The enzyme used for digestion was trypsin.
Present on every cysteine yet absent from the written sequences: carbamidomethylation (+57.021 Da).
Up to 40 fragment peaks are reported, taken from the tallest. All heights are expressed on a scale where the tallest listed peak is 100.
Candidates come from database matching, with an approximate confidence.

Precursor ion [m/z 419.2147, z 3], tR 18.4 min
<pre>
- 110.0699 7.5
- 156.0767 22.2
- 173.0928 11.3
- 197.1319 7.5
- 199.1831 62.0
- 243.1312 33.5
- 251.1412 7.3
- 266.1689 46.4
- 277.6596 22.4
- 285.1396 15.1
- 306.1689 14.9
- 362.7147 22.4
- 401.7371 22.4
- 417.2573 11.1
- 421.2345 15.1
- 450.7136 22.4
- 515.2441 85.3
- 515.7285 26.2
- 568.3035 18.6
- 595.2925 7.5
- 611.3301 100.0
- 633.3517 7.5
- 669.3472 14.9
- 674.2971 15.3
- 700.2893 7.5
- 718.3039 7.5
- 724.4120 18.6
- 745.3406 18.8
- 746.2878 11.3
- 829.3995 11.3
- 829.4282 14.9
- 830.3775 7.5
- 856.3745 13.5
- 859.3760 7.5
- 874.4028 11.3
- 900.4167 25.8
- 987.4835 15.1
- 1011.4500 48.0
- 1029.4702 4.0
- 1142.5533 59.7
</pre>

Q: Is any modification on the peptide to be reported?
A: No modifications to list.

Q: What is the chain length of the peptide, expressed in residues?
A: The peptide is 10 residues long.

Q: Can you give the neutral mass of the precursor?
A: Taking the proton mass 1.00728 off the m/z and then multiplying by 3 gives 1254.622 Da.

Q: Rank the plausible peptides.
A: LLEACTFHKH, confident, 99%

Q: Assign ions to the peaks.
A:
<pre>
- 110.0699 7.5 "imm H"
- 156.0767 22.2 "y_1+"
- 173.0928 11.3 "?"
- 197.1319 7.5 "?"
- 199.1831 62.0 "a_2+"
- 243.1312 33.5 "int(LE)"
- 251.1412 7.3 "?"
- 266.1689 46.4 "?"
- 277.6596 22.4 "?"
- 285.1396 15.1 "int(FH)"
- 306.1689 14.9 "?"
- 362.7147 22.4 "?"
- 401.7371 22.4 "?"
- 417.2573 11.1 "?"
- 421.2345 15.1 "y_3+"
- 450.7136 22.4 "y_7++"
- 515.2441 85.3 "y_8++"
- 515.7285 26.2 "?"
- 568.3035 18.6 "y_4+"
- 595.2925 7.5 "?"
- 611.3301 100.0 "?"
- 633.3517 7.5 "?"
- 669.3472 14.9 "y_5+"
- 674.2971 15.3 "?"
- 700.2893 7.5 "?"
- 718.3039 7.5 "?"
- 724.4120 18.6 "?"
- 745.3406 18.8 "?"
- 746.2878 11.3 "?"
- 829.3995 11.3 "y_6+"
- 829.4282 14.9 "?"
- 830.3775 7.5 "?"
- 856.3745 13.5 "?"
- 859.3760 7.5 "?"
- 874.4028 11.3 "?"
- 900.4167 25.8 "y_7+"
- 987.4835 15.1 "?"
- 1011.4500 48.0 "y_8-H2O+"
- 1029.4702 4.0 "y_8+"
- 1142.5533 59.7 "y_9+"
</pre>